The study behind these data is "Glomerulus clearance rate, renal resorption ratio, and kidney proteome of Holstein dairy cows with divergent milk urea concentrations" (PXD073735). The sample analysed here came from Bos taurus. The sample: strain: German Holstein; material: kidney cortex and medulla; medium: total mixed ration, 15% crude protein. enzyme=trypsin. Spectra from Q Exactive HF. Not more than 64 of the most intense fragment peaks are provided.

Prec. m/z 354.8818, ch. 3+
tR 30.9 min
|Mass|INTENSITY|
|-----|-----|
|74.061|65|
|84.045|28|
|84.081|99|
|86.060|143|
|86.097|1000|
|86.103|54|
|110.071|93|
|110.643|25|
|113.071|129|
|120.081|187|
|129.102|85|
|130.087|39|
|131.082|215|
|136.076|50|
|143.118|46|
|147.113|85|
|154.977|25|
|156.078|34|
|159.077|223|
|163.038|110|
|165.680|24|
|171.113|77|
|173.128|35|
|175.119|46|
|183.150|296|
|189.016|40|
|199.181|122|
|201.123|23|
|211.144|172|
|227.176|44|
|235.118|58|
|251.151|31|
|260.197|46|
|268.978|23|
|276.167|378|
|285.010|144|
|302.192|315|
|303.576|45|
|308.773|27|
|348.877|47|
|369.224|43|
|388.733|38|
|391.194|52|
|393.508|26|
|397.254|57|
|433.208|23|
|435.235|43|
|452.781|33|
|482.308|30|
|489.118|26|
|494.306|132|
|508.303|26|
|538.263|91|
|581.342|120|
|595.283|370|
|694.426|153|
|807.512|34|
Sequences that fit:
1. GTPLISPHIK (99%)
PTMs: none
Monoisotopic mass: 1061.6233 Da
Matched intensity: 48%
Backbone bonds with an ion: 8 of 9
From protein: Fatty acid synthase (FASN, Q71SP7)
Protein positions: 826-835
Taxon: Bos taurus
Measured neutral mass: 1061.624 Da
Interpreted peaks: 86.097 imm(L/I), 302.192 y8^3, 159.077 b2, 131.082 a2, 694.426 y6, 494.306 y4, 581.342 y5, 84.081 imm(K-NH3), 110.071 imm(H), 147.113 y1, 129.102 y1-H2O, 74.061 y1^2, 397.254 y3, 348.877 parent-H2O^3, 260.197 y2, 435.235 internal-ISPH, 130.087 y1-NH3, 807.512 y7, 452.781 y8^2